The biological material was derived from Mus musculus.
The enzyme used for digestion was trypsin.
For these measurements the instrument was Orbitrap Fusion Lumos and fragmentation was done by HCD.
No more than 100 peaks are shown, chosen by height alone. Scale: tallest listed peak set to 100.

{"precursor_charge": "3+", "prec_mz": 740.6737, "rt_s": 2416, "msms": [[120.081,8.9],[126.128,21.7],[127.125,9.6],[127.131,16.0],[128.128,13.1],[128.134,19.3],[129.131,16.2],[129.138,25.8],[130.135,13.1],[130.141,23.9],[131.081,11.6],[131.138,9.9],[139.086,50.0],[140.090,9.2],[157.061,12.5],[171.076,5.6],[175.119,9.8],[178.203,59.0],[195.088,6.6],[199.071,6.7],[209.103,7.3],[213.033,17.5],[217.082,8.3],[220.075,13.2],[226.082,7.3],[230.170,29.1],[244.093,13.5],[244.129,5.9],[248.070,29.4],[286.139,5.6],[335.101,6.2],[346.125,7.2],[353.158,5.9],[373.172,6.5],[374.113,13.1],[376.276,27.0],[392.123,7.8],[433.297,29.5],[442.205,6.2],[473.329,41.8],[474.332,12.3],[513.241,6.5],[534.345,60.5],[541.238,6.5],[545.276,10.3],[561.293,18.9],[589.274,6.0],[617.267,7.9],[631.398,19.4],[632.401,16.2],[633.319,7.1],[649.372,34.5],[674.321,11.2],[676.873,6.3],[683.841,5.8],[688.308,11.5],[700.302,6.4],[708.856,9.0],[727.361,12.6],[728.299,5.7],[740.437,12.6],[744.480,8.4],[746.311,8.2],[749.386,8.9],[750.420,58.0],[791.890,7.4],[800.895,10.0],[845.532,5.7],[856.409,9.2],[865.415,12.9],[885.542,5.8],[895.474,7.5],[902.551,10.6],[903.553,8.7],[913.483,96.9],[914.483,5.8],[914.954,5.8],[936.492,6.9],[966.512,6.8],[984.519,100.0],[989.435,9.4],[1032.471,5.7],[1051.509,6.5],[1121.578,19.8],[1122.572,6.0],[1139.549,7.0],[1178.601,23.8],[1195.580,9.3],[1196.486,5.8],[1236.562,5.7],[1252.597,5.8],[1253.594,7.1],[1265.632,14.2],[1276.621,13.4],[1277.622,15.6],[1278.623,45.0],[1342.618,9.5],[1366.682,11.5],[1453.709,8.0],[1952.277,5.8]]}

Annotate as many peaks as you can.
376.276 = y1 +K(tmt) | 433.297 = y2 +G | 534.345 = y3 +T | 649.372 = y4 +D | 750.420 = y5 +T | 913.483 = y6 +Y | 984.519 = y7 +A | 1121.578 = y8 +H | 561.293 = y8++ | 1178.601 = y9 +G | 1265.632 = y10 +S | 633.319 = y10++ | 1366.682 = y11 +T | 683.841 = y11++ | 1453.709 = y12 +S | 727.361 = y12++ | 800.895 = y13++ +F | 865.415 = y14++ +E | 914.954 = y15++ +V | 248.070 = b2 +SC(cam) | 335.101 = b3 +S | 392.123 = b4 +G | 895.474 = y6-H2O | 966.512 = y7-H2O | 791.890 = y13-H2O++ | 856.409 = y14-H2O++ | 374.113 = b4-H2O | 220.075 = a2 | 195.088 = int GH | 199.071 = int TD-H2O | 209.103 = int HA | 217.082 = int TD | 244.129 = int SGV | 286.139 = int GVE | 353.158 = int SGHA | 373.172 = int SGVE | 120.081 = imm(F) | 230.170 = intact tag | 126.128 = tag reporter | 127.125 = tag reporter | 127.131 = tag reporter | 128.128 = tag reporter | 128.134 = tag reporter | 129.131 = tag reporter | 129.138 = tag reporter | 130.135 = tag reporter | 130.141 = tag reporter | 131.138 = tag reporter | 914.483 = y6 iso1

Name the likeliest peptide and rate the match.
SC(cam)SGVEFSTSGHAYTDTGK(tmt) - 99%

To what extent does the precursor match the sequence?
The mass error is -0.5 ppm, as the calculated m/z is 740.6741.

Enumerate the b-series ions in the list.
b2, b3 and b4.

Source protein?
Non-selective voltage-gated ion channel VDAC3 (Vdac3, Q60931), residues 35 to 53.

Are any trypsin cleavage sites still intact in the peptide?
It has none.